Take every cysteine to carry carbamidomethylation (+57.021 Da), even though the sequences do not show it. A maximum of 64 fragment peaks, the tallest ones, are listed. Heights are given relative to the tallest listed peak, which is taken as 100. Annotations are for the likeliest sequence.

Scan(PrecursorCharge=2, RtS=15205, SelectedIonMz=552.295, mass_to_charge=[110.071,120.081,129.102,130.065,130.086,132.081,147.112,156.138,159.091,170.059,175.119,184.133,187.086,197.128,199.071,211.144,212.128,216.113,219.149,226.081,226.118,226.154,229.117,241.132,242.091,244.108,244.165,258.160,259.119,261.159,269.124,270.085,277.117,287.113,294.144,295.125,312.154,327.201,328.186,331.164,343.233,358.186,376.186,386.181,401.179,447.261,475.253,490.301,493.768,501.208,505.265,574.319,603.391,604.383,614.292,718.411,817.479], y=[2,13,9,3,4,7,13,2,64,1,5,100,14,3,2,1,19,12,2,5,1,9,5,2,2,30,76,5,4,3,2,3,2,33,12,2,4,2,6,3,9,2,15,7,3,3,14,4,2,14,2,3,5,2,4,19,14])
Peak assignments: {"y1": 147.11, "y2": 244.17, "y3": 343.23, "y4": 490.30, "y6": 718.41, "y7": 817.48, "b2": 287.11, "b3": 386.18, "b4": 501.21, "b5": 614.29, "y1-H2O": 129.10, "y1-NH3": 130.09, "y2-H2O": 226.15, "y8-NH3 2+": 493.77, "a2": 259.12, "a3": 358.19, "int VP": 197.13, "int DL": 229.12, "int LF": 261.16, "int VDL": 328.19, "int DLF": 376.19, "int WVD": 401.18, "int VDLF": 475.25, "imm. F": 120.08, "imm. W": 159.09}
Best candidate: (+43.01)-GWVDLFVPK
Estimated confidence: 99%
Mods: carbamylation on the N-terminus; Theoretical neutral mass: 1102.5811 Da; Intensity explained: 57%; Backbone bonds with an ion: 7 of 8; Source protein: Thyroxine-binding globulin (SERPINA7, P05543); Residues: 299-307; Taxon: Homo sapiens; Precursor neutral mass: 1102.575 Da; Order not fixed by the main ion series: G1-W2

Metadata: The sample under study is from Homo sapiens. Sample conditions: material: cell line; strain: PEO4. Protein digestion was performed with trypsin. Ion dissociation was performed by HCD.